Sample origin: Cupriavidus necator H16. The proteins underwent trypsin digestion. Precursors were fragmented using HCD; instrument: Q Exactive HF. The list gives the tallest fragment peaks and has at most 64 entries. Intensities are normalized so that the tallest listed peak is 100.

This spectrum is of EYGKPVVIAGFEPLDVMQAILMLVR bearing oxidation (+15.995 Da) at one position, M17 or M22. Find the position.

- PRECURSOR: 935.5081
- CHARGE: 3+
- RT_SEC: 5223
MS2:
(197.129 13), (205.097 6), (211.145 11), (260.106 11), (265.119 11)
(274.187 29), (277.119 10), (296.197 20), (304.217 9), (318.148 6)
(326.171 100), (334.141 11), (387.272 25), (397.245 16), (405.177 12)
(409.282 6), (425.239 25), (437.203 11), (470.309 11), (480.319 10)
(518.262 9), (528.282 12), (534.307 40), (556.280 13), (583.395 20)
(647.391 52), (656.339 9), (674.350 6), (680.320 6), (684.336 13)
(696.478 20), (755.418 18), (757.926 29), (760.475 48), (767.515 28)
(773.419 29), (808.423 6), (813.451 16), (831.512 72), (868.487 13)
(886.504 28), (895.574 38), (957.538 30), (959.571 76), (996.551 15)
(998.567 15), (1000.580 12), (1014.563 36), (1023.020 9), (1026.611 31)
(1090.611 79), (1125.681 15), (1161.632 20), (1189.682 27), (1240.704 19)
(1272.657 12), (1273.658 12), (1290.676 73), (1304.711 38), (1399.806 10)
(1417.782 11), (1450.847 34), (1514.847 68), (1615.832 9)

EYGKPVVIAGFEPLDVMQAILM[Oxidation]LVR, modified at M22. Looking at y5 at 647.391, y7 at 831.512 and y8 at 959.571, the match is with M22, not with M17.

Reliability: very strong, 99%
Explained peaks: internal PV 197.129 | internal GF 205.097 | internal PL 211.145 | internal MQ 260.106 | a2 265.119 | y2 274.187 | internal FE 277.119 | internal PVV 296.197 | internal PLD 326.171 | internal GFE 334.141 | y3 387.272 | internal AGFE 405.177 | internal PVVI 409.282 | internal PLDV 425.239 | y4-64 470.309 | internal PVVIA 480.319 | y4 534.307 | internal PLDVM 556.280 | y5-64 583.395 | y5 647.391 | b6-18 656.339 | b6 674.350 | internal PLDVMQ 684.336 | y6-64 696.478 | y13^2+ 757.926 | y6 760.475 | y7-64 767.515 | b7 773.419 | b15^2+ 808.423 | y7 831.512 | b8-18 868.487 | b8 886.504 | y8-64 895.574 | b9 957.538 | y8 959.571 | b10-18 996.551 | b10 1014.563 | b19^2+ 1023.020 | y9-64 1026.611 | y9 1090.611 | y10-64 1125.681 | b11 1161.632 | y10 1189.682 | y11-64 1240.704 | b12-18 1272.657 | b12-17 1273.658 | b12 1290.676 | y11 1304.711 | y12 1417.782 | y13-64 1450.847 | y13 1514.847 | b15 1615.832